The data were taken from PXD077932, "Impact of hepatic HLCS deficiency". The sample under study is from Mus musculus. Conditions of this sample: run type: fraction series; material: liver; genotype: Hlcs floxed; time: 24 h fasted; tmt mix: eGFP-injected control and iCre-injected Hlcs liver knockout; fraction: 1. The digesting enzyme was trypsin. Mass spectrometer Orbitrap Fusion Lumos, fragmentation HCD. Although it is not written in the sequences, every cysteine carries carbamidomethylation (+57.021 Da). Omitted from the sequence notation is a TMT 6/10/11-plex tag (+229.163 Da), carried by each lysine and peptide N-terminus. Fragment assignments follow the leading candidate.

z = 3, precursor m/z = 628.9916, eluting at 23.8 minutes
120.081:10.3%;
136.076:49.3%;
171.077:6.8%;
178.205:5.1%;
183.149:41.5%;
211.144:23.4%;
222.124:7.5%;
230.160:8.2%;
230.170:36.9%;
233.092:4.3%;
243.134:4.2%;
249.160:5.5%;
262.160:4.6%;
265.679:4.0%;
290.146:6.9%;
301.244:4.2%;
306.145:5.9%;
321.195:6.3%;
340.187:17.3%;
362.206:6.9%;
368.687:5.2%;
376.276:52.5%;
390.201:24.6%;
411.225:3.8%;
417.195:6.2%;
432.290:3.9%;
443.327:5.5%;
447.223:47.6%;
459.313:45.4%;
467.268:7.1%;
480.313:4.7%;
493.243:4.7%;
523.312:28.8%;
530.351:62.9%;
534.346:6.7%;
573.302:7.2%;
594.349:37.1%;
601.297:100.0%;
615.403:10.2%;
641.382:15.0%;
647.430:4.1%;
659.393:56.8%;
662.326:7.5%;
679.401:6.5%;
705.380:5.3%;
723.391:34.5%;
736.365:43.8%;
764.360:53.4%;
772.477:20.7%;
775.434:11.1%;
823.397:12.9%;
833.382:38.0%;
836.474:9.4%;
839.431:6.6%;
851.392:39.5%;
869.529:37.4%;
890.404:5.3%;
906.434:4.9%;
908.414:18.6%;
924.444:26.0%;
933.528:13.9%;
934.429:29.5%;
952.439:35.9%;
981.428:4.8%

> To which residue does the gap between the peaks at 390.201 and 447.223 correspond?
gap=57.022; residue=glycine (G); residue mass=57.021

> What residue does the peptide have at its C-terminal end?
K (lysine).

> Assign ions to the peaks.
| m/z | ion |
|---|---|
| 376.276 | y1 +K |
| 523.312 | y2 +M[Oxidation] |
| 262.160 | y2^2 |
| 594.349 | y3 +A |
| 723.391 | y4 +E |
| 836.474 | y5 +L |
| 933.528 | y6 +P |
| 467.268 | y6^2 |
| 390.201 | b1 +C |
| 447.223 | b2 +G |
| 601.297 | b4 +PG |
| 764.360 | b5 +Y |
| 851.392 | b6 +S |
| 952.439 | b7 +T |
| 459.313 | y2-64 |
| 230.160 | y2-64^2 |
| 530.351 | y3-64 |
| 659.393 | y4-64 |
| 705.380 | y4-18 |
| 772.477 | y5-64 |
| 869.529 | y6-64 |
| 833.382 | b6-18 |
| 934.429 | b7-18 |
| 573.302 | a4 |
| 736.365 | a5 |
| 823.397 | a6 |
| 924.444 | a7 |
| 183.149 | int(PL-28) |
| 211.144 | int(PL) |
| 243.134 | int(LE) |
| 340.187 | int(PLE) |
| 411.225 | int(PLEA) |
| 136.076 | imm(Y) |
| 230.170 | intact tag |

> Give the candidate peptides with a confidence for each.
CGPGYSTPLEAM[Oxidation]K
Confidence: confident

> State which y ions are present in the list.
y1, y2, y3, y4, y5 and y6.

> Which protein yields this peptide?
Methanethiol oxidase (Selenbp1, P17563), residues 8 to 20.

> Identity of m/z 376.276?
m/z 376.276 is identified as y1, representing the last residue (K), charge 1+.

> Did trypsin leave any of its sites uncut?
The peptide contains none.